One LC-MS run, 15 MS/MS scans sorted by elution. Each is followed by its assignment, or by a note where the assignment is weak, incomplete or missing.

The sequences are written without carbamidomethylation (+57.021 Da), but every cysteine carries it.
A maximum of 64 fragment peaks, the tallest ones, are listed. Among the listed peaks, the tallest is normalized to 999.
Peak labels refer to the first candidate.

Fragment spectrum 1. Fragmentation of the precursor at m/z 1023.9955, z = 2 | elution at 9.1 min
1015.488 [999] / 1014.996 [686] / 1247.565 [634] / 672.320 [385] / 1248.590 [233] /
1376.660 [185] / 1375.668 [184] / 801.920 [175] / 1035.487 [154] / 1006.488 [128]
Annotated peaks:
mz,ion
1035.49,y9
1247.57,y11 +PD
1375.67,y12 +K
801.92,y14²⁺ +KV
672.32,b6
1015.00,p-H2O²⁺
1015.49,p-NH3²⁺
1376.66,y12 M+1
Ranked matches:
* EAEDKVKPDAETQKDESK (low, 60%)
* something unlisted (low, 40%)

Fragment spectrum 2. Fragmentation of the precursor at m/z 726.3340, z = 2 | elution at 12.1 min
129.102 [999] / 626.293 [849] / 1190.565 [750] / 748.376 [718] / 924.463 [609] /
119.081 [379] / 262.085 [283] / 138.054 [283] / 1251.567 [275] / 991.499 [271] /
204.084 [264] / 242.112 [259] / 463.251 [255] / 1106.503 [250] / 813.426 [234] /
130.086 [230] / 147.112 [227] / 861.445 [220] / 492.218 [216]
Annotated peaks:
mz,ion
147.11,y1 +K
492.22,y4 +NCA
748.38,y6 +KQ
861.45,y7 +I
1190.57,y10 +AEE
262.09,b2 +TC
129.10,y1-H2O
130.09,y1-NH3
Ranked matches:
* TCAEEIKQNCAK (high, 90%)

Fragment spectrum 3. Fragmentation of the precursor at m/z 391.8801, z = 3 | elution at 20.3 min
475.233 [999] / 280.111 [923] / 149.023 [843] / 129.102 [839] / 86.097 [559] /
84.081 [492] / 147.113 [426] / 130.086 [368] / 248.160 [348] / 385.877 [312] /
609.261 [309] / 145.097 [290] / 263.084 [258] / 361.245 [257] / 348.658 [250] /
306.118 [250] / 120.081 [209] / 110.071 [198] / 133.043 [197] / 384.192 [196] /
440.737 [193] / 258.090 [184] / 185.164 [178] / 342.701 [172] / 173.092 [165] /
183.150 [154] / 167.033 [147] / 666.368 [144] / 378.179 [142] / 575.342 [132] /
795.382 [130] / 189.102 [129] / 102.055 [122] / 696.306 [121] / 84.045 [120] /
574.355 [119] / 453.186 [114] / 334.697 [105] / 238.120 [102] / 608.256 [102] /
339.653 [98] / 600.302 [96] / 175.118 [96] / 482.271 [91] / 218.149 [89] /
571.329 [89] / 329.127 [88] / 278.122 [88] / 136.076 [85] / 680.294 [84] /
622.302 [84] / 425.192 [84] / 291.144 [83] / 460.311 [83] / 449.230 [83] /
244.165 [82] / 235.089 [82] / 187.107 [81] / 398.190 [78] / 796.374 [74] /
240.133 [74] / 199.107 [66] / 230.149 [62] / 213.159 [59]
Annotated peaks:
mz,ion
147.11,y1 +K
248.16,y2 +T
361.25,y3 +I
460.31,y4 +V
575.34,y5 +D
129.10,y1-H2O
130.09,y1-NH3
230.15,y2-H2O
306.12,b3-H2O
453.19,b4-H2O
291.14,b5-H2O²⁺
696.31,b6-H2O
348.66,b6-H2O²⁺
795.38,b7-H2O
398.19,b7-H2O²⁺
102.06,a1
385.88,p-H2O³⁺
84.05,imm E-H2O
84.08,imm K-NH3
86.10,imm L/I
110.07,imm H
120.08,imm F
Ranked matches:
* EGHFKDVITK (very high, 99%)

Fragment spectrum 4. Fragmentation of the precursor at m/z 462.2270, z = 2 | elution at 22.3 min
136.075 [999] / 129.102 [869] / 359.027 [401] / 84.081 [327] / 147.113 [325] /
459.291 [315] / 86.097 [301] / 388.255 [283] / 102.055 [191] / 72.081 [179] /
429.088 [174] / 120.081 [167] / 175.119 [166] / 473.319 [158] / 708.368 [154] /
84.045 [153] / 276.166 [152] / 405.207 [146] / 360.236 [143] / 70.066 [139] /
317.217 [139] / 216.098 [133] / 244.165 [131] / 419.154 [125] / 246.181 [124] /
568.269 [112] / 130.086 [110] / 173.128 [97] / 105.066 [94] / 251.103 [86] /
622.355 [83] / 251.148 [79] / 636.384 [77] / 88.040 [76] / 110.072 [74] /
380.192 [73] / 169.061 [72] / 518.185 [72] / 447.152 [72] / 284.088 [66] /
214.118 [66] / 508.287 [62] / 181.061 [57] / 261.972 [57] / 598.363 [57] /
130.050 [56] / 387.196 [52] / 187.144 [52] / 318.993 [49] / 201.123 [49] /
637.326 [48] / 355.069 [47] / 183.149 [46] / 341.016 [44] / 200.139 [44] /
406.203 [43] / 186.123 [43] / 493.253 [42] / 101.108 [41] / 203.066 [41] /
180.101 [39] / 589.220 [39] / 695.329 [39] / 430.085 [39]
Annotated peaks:
mz,ion
147.11,y1 +K
246.18,y2 +V
317.22,y3 +A
388.26,y4 +A
459.29,y5 +A
622.36,y6 +Y
129.10,y1-H2O
130.09,y1-NH3
169.06,b2-H2O
284.09,b3-H2O
447.15,b4-H2O
518.19,b5-H2O
589.22,b6-H2O
102.06,a1
214.12,int AAA
72.08,imm V
84.05,imm E-H2O
84.08,imm K-NH3
88.04,imm D
101.11,imm K
136.08,imm Y
Ranked matches:
* EGDYAAAVK (very high, 99%)

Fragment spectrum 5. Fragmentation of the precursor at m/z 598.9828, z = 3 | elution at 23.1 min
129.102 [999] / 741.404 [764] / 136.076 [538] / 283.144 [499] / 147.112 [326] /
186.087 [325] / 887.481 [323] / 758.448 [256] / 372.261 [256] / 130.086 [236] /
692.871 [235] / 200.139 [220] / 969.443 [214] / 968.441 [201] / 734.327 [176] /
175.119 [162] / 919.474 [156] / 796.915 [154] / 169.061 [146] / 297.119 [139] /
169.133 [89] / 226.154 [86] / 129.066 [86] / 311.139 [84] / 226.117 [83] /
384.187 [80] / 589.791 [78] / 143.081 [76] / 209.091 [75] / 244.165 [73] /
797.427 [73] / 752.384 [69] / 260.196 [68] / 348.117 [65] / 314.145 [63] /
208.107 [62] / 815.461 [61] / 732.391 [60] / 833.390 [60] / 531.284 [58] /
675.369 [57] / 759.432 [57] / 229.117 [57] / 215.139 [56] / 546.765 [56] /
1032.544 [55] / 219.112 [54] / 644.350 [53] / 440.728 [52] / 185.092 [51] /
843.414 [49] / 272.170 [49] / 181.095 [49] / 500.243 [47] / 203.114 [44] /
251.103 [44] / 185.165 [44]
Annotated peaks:
mz,ion
147.11,y1 +K
260.20,y2 +L
815.46,y7
644.35,y12²⁺
692.87,y13²⁺ +P
741.40,y14²⁺ +P
186.09,b2 +GQ
314.15,b3 +Q
129.10,y1-H2O
130.09,y1-NH3
732.39,y14-H2O²⁺
796.92,y15-NH3²⁺
169.06,b2-NH3
297.12,b3-NH3
Ranked matches:
* GQQPPQSTGVSPKDQLK (high, 90%)

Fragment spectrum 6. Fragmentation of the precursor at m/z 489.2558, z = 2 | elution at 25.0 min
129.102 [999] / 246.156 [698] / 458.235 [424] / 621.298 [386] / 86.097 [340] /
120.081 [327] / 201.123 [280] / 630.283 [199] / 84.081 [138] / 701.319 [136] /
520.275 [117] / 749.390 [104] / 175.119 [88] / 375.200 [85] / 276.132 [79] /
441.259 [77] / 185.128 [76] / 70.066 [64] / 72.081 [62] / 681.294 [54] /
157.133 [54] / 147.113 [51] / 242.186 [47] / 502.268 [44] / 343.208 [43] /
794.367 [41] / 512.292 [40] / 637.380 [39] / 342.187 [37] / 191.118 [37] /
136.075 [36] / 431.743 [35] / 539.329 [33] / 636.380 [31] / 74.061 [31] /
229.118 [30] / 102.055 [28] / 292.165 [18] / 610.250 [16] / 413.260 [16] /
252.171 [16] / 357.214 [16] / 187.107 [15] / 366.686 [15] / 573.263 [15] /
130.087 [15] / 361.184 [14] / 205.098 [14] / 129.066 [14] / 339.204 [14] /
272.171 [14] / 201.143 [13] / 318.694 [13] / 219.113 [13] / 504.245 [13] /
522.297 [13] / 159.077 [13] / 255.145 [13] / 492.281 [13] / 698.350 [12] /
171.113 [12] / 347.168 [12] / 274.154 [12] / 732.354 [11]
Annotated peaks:
mz,ion
175.12,y1 +R
246.16,y2 +A
361.18,y3 +D
458.24,y4 +P
621.30,y5 +Y
749.39,y6 +K
375.20,y6²⁺
431.74,y7²⁺ +L
229.12,b2 +DL
357.21,b3 +K
520.28,b4 +Y
732.35,b6 +PD
339.20,b3-H2O
502.27,b4-H2O
201.12,a2
492.28,a4
242.19,int LK
292.17,int KY
504.25,int KYPD
70.07,imm P
84.08,imm K-NH3
86.10,imm L/I
136.08,imm Y
Ranked matches:
* DLKYPDAR (very high, 99%)

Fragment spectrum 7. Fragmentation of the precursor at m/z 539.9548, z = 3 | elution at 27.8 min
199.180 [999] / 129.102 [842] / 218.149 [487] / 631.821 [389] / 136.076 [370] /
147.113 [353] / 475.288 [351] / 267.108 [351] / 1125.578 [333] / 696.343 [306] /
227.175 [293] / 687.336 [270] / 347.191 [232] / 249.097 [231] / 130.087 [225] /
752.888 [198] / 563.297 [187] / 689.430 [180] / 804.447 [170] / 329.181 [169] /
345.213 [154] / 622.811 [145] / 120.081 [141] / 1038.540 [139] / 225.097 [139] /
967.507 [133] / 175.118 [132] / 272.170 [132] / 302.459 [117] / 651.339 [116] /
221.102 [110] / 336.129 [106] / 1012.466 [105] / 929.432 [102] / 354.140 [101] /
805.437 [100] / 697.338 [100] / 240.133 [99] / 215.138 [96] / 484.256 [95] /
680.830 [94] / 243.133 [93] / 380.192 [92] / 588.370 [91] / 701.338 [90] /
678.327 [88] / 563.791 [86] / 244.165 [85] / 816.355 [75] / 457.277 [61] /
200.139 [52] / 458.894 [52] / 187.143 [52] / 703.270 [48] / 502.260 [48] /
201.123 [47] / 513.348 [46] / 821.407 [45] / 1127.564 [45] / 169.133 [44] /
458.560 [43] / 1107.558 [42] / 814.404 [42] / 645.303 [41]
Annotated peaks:
mz,ion
147.11,y1 +K
218.15,y2 +A
347.19,y3 +E
475.29,y4 +K
588.37,y5 +I
345.21,y6²⁺ +T
804.45,y7 +D
967.51,y8 +Y
484.26,y8²⁺
1038.54,y9 +A
1125.58,y10 +S
563.30,y10²⁺
631.82,y11²⁺ +H
696.34,y12²⁺ +E
752.89,y13²⁺ +I
502.26,y13³⁺
227.18,b2 +II
651.34,b6
814.40,b7 +Y
929.43,b8 +D
129.10,y1-H2O
130.09,y1-NH3
200.14,y2-H2O
201.12,y2-NH3
329.18,y3-H2O
457.28,y4-H2O
1107.56,y10-H2O
622.81,y11-H2O²⁺
687.34,y12-H2O²⁺
1012.47,b9-H2O
199.18,a2
187.14,int TI-CO
215.14,int TI
225.10,int HS
243.13,int IE
249.10,int EH-H2O
267.11,int EH
336.13,int EHS-H2O
354.14,int EHS
380.19,int IEH
136.08,imm Y
Ranked matches:
* IIEHSAYDTIKEAK (very high, 99%)

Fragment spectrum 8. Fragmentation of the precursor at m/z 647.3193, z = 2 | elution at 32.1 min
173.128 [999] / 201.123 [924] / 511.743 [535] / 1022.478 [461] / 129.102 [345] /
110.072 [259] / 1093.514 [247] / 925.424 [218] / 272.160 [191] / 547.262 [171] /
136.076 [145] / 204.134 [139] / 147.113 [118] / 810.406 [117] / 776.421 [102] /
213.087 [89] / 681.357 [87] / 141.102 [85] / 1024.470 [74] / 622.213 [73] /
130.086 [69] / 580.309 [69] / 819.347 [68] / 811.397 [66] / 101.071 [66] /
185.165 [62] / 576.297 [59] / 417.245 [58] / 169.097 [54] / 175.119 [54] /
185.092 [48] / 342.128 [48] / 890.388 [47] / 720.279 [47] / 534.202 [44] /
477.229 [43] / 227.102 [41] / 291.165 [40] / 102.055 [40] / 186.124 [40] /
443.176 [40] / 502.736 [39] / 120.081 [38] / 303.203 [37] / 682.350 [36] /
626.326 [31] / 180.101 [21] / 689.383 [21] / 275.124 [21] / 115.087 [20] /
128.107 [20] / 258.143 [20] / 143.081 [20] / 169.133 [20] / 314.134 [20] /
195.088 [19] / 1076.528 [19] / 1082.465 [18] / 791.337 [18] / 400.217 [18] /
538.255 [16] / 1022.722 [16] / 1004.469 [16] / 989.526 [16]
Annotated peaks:
mz,ion
147.11,y1 +K
204.13,y2 +G
303.20,y3 +V
417.25,y4 +N
580.31,y5 +Y
681.36,y6 +T
810.41,y7 +E
925.42,y8 +D
1022.48,y9 +P
511.74,y9²⁺
1093.51,y10 +A
547.26,y10²⁺
201.12,b2 +TV
272.16,b3 +A
129.10,y1-H2O
130.09,y1-NH3
186.12,y2-H2O
400.22,y4-NH3
1004.47,y9-H2O
502.74,y9-H2O²⁺
538.26,y10-H2O²⁺
173.13,a2
141.10,int AP-CO
169.10,int AP
185.09,int PD-CO
213.09,int PD
342.13,int PDE
443.18,int PDET
720.28,int PDETYN
102.06,imm E
136.08,imm Y
Ranked matches:
* TVAPDETYNVGK (very high, 99%)

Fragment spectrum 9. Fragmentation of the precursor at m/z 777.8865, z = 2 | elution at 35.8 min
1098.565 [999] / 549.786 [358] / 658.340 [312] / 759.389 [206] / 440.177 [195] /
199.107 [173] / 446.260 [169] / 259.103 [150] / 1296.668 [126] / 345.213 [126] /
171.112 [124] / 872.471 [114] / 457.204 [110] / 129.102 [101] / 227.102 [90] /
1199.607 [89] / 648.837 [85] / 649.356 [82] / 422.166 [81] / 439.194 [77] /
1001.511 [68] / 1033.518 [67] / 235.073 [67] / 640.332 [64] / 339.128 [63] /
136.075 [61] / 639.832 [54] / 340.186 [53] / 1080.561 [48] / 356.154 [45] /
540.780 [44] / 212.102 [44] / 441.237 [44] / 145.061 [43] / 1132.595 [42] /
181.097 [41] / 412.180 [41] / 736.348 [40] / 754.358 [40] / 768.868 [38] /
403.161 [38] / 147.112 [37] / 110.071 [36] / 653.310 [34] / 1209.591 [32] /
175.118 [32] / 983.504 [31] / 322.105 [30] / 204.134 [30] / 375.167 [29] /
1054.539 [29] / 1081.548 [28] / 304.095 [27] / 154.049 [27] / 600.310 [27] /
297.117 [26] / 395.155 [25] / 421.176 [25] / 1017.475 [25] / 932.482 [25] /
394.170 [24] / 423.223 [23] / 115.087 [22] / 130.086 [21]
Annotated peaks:
mz,ion
147.11,y1 +K
345.21,y3 +PT
446.26,y4 +T
658.34,y6 +PD
759.39,y7 +T
872.47,y8 +I
1001.51,y9 +E
1098.57,y10 +P
549.79,y10²⁺
1199.61,y11 +T
600.31,y11²⁺
1296.67,y12 +P
648.84,y12²⁺
145.06,b2 +SG
259.10,b3 +N
356.15,b4 +P
457.20,b5 +T
129.10,y1-H2O
130.09,y1-NH3
640.33,y6-H2O
983.50,y9-H2O
1080.56,y10-H2O
1081.55,y10-NH3
540.78,y10-H2O²⁺
639.83,y12-H2O²⁺
339.13,b4-NH3
439.19,b5-H2O
440.18,b5-NH3
171.11,int PT-CO
181.10,int PT-H2O
199.11,int PT
212.10,int NP
227.10,int PE
340.19,int PEI
441.24,int TPEI
653.31,int PEITPD
Ranked matches:
* SGNPTPEITPDTPTK (very high, 99%)

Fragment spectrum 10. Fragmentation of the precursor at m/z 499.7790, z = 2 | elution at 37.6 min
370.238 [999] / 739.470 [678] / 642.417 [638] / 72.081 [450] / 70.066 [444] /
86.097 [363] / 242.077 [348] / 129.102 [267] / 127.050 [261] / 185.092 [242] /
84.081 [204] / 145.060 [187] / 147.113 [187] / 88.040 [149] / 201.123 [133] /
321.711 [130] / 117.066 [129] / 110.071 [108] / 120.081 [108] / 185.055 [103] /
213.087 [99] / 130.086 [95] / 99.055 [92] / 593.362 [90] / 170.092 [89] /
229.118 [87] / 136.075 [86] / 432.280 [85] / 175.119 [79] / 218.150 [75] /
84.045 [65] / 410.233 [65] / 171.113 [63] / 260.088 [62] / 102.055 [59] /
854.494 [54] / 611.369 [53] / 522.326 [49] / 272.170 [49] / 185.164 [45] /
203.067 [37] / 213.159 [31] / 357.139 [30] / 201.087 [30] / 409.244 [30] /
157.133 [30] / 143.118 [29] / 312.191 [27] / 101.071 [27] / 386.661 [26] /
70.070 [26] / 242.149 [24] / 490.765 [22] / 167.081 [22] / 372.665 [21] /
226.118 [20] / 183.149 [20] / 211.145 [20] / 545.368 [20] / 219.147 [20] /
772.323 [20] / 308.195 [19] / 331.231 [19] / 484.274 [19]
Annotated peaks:
mz,ion
147.11,y1 +K
218.15,y2 +A
331.23,y3 +L
432.28,y4 +T
545.37,y5 +I
642.42,y6 +P
321.71,y6²⁺
739.47,y7 +P
370.24,y7²⁺
854.49,y8 +D
145.06,b2 +GS
260.09,b3 +D
357.14,b4 +P
129.10,y1-H2O
130.09,y1-NH3
201.12,y2-NH3
127.05,b2-H2O
242.08,b3-H2O
117.07,a2
183.15,int PI-CO
185.06,int SD-H2O
185.09,int DP-CO
203.07,int SD
211.15,int PI
213.09,int DP
308.20,int PPI
312.19,int PIT
409.24,int PPIT
522.33,int PPITL
593.36,int PPITLA
70.07,imm P
84.08,imm K-NH3
86.10,imm L/I
88.04,imm D
Ranked matches:
* GSDPPITLAK (very high, 99%)

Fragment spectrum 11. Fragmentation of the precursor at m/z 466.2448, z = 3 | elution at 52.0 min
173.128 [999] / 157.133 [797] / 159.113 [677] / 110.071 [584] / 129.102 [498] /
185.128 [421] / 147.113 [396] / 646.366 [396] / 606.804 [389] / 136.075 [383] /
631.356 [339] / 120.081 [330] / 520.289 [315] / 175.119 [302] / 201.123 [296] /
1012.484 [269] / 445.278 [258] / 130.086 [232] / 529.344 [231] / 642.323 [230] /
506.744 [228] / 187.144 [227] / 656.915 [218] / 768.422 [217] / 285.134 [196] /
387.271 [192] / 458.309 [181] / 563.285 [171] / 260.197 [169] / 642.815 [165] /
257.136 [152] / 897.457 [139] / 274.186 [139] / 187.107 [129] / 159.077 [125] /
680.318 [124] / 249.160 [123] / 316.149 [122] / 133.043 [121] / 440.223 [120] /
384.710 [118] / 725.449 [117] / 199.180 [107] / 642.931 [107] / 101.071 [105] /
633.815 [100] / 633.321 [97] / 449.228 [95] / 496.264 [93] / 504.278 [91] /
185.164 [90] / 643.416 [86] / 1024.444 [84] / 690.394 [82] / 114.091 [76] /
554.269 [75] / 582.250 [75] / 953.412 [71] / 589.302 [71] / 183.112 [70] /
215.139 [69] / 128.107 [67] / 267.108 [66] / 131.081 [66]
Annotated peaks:
mz,ion
147.11,y1 +K
260.20,y2 +L
445.28,y4 +GQ
631.36,y5 +W
768.42,y6 +H
384.71,y6²⁺
897.46,y7 +E
449.23,y7²⁺
1012.48,y8 +D
506.74,y8²⁺
563.29,y9²⁺ +L
606.80,y10²⁺ +S
642.32,y11²⁺ +A
185.13,b2 +LA
129.10,y1-H2O
130.09,y1-NH3
440.22,y7-H2O²⁺
633.32,y11-H2O²⁺
633.82,y11-NH3²⁺
157.13,a2
316.15,int SLD
101.07,imm Q
110.07,imm H
Ranked matches:
* LASLDEHWGQLK (very high, 99%)

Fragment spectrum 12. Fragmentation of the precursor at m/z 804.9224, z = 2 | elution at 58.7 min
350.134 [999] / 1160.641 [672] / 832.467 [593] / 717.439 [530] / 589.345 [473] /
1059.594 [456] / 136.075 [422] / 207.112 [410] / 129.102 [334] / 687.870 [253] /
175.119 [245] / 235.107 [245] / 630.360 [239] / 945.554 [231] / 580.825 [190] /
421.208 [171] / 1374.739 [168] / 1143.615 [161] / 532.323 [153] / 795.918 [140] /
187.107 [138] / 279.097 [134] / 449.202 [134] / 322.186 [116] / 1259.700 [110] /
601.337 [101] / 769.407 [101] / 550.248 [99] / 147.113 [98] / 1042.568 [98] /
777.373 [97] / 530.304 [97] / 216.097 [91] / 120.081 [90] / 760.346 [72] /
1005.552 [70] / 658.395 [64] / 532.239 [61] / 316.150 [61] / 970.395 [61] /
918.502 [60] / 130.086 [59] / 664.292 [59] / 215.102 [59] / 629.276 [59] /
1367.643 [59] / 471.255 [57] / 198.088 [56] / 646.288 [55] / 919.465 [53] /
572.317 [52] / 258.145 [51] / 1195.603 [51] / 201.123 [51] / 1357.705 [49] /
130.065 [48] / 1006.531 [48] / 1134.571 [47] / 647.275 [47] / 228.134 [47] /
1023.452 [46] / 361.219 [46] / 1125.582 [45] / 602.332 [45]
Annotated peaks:
mz,ion
175.12,y1 +R
322.19,y2 +F
532.32,y4 +PI
589.35,y5 +G
717.44,y6 +K
832.47,y7 +D
945.55,y8 +I
1059.59,y9 +N
530.30,y9²⁺
1160.64,y10 +T
580.83,y10²⁺
1259.70,y11 +V
630.36,y11²⁺
1374.74,y12 +D
687.87,y12²⁺
769.41,y13²⁺ +Y
235.11,b2 +AY
350.13,b3 +D
449.20,b4 +V
550.25,b5 +T
664.29,b6 +N
777.37,b7 +I
572.32,y5-NH3
1042.57,y9-NH3
1143.62,y10-NH3
1357.71,y12-NH3
532.24,b5-H2O
646.29,b6-H2O
760.35,b7-NH3
207.11,a2
421.21,a4
795.92,p-H2O²⁺
187.11,int DV-CO
198.09,int TN-H2O
201.12,int VT
215.10,int DV
216.10,int TN
228.13,int NI
279.10,int YD
316.15,int DVT
471.26,int NIDK
120.08,imm F
136.08,imm Y
Ranked matches:
* AYDVTNIDKGPIFR (very high, 99%)

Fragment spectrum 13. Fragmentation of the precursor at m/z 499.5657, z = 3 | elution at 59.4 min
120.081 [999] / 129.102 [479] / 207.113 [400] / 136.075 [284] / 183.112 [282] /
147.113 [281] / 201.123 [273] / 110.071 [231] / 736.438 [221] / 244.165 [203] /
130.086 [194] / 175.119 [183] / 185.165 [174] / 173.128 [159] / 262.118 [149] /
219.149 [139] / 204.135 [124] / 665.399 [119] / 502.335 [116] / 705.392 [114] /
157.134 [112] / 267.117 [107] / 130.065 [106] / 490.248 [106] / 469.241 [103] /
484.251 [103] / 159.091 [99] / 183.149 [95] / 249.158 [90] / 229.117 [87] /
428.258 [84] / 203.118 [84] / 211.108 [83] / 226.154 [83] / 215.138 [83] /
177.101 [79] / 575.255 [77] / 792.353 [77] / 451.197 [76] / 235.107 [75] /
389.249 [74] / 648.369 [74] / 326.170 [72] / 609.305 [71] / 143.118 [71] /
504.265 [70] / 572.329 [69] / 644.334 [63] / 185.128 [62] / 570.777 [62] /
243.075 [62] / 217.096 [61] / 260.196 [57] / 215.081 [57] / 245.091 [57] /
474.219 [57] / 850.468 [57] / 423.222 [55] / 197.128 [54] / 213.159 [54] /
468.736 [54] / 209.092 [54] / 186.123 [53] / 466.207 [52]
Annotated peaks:
mz,ion
147.11,y1 +K
204.14,y2 +G
792.35,y6
575.26,y9²⁺ +YGH
235.11,b2 +SF
129.10,y1-H2O
130.09,y1-NH3
186.12,y2-H2O
217.10,b2-H2O
207.11,a2
110.07,imm H
120.08,imm F
136.08,imm Y
Ranked matches:
* SFIYGHYFYDGK (high, 90%)

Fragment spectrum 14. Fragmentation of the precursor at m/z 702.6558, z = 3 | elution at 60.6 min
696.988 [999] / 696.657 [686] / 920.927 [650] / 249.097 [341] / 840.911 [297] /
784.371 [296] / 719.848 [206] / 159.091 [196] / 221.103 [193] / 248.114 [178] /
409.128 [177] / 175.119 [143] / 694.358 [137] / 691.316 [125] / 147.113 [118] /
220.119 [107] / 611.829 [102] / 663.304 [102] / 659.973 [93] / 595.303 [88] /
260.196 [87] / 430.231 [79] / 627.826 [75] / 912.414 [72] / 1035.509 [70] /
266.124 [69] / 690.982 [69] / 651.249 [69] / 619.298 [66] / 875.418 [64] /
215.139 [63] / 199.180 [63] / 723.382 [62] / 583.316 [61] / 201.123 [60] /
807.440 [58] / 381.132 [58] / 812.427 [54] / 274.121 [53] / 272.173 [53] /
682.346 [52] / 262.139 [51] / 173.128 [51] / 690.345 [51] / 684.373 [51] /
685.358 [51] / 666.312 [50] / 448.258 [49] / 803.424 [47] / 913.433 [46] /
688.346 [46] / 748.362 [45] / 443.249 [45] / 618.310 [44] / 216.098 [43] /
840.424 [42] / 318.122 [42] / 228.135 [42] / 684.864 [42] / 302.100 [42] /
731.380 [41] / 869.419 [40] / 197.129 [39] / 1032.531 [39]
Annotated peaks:
mz,ion
175.12,y1 +R
595.30,y4 +FLC
663.30,y10²⁺
719.85,y11²⁺ +L
784.37,y12²⁺ +E
840.91,y13²⁺ +L
920.93,y14²⁺ +C
659.97,y15³⁺ +H
266.12,b2 +QH
318.12,y2-NH3
912.41,y14-NH3²⁺
248.11,b2-H2O
249.10,b2-NH3
409.13,b3-NH3
651.25,b5-NH3
696.66,p-H2O³⁺
696.99,p-NH3³⁺
274.12,int CL
Ranked matches:
* QHCLELCLGERDFLCR (high, 90%)

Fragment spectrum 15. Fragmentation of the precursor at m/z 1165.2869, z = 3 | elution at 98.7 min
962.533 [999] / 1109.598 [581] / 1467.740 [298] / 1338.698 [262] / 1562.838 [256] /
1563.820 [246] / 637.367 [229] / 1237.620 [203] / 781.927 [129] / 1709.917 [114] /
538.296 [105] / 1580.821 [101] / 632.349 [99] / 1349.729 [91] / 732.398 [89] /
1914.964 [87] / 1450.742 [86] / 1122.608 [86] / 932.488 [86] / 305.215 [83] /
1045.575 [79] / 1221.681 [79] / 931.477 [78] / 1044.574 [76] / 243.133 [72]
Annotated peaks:
mz,ion
538.30,y4
637.37,y5 +V
962.53,y8 +PID
1109.60,y9 +F
1338.70,y11 +TQ
1467.74,y12 +E
1580.82,y13 +L
1237.62,y21²⁺
1349.73,b13
732.40,b14²⁺ +N
1562.84,b15 +V
781.93,b15²⁺
1709.92,b16 +F
1450.74,y12-NH3
1563.82,y13-NH3
1914.96,y16-NH3
243.13,int LE
Ranked matches:
* SIIGLLQSHATVENVFGFLETQFPIDVSYLR (high, 90%)

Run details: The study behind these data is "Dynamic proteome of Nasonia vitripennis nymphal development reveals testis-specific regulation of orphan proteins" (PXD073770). Organism(s): Nasonia vitripennis. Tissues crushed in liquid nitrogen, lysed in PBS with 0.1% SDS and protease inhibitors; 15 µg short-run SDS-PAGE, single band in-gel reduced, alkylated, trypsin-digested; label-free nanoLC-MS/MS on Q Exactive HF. The digestion used trypsin. What were the spectra measured on? Q Exactive HF.